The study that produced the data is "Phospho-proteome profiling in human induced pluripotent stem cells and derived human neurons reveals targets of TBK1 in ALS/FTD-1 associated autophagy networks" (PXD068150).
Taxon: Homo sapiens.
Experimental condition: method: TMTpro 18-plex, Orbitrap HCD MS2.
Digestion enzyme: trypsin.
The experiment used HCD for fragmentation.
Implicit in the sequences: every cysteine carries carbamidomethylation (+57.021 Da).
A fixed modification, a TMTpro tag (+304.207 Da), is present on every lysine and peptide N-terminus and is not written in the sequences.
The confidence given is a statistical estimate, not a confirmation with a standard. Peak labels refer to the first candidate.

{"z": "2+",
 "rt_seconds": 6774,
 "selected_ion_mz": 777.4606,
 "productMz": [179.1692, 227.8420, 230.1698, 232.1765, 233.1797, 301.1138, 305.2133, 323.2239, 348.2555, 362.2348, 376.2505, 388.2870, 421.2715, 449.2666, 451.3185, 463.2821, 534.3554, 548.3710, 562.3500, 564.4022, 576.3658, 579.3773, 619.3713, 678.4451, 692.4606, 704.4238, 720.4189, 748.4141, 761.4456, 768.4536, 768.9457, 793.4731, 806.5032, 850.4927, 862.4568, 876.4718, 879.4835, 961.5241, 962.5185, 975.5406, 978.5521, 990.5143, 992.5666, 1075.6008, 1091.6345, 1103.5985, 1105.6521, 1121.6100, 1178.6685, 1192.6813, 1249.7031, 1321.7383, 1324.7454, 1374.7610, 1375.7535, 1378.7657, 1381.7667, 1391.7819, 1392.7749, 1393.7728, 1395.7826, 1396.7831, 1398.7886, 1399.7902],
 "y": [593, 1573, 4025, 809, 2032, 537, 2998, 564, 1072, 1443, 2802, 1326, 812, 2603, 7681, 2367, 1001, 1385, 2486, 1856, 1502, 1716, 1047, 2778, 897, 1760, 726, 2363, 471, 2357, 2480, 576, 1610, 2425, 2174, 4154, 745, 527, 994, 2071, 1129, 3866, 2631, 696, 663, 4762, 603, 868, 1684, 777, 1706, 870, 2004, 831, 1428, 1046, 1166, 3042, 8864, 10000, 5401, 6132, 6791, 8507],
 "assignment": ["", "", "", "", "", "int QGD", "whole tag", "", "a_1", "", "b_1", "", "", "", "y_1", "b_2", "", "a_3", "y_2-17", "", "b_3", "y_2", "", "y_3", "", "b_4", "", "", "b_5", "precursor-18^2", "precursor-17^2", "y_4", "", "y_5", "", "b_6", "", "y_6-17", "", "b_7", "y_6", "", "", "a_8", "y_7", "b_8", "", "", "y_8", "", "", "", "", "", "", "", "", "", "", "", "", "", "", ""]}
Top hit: ASLQGDVQK
Chance of being right: 0.99
Other contenders: none
PTMs: only the fixed ones
Elemental formula: C55[13C]14H118N14[15N]4O21
Calculated monoisotopic mass: 1552.9070 Da
Precursor error: -0.2 ppm
Backbone bonds with an ion: 8 of 8
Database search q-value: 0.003
Organism: Homo sapiens
Measured neutral mass: 1552.907 Da